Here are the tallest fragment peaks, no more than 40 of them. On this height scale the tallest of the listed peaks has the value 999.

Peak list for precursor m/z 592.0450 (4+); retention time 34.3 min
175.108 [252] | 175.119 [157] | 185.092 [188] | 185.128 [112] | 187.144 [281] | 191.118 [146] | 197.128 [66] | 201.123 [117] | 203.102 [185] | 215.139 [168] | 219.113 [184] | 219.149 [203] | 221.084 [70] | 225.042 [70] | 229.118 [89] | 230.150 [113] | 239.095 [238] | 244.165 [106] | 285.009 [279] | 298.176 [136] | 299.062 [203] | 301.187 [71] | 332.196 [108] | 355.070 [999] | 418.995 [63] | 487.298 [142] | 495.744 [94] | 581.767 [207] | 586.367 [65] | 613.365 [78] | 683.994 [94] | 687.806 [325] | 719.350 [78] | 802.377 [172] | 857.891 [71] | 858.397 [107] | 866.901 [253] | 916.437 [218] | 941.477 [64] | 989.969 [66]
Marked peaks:
687.806	y11²⁺
866.901	y14²⁺
175.108	a2
916.437	y15²⁺
581.767	y9²⁺
185.092	b2-H2O
203.102	b2
802.377	y13²⁺
175.119	y1
298.176	b3-H2O
332.196	int LAF
858.397	y14-H2O²⁺ isotope
495.744	y7²⁺
683.994	y17³⁺
719.350	y5
857.891	y14-H2O²⁺
989.969	y16²⁺
Likeliest peptide: TTLAFVETKPDGDRDFSFYR 0.99
Molecular formula: C107H157N27O34
Mass error: +5.2 ppm
Share of listed intensity explained: 41%
Source protein: Fructokinase (scrK, C7G9C4)
Protein positions: 89-108
Measured neutral mass: 2364.151 Da
Order taken from the database: T8-K9, P10-D11, G12-D13, R14-D15, F16-Y19

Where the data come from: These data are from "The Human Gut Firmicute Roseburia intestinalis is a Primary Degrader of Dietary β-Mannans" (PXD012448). Species: Roseburia intestinalis L1-82. The study asks how the gut Firmicute Roseburia intestinalis degrades dietary β-mannans. Cultures grown on YCFA with glucose or acetylated galactoglucomannan (AcGGM) as sole carbon source were compared by label-free proteomics of gel-fractionated proteins. Recorded for this sample: strain: L1-82; genome: PRJNA30005; medium: YCFA with 0.5% acetylated galactoglucomannan; time: mid-exponential phase. The digestion used trypsin. Instrument: Q Exactive; fragmentation: HCD.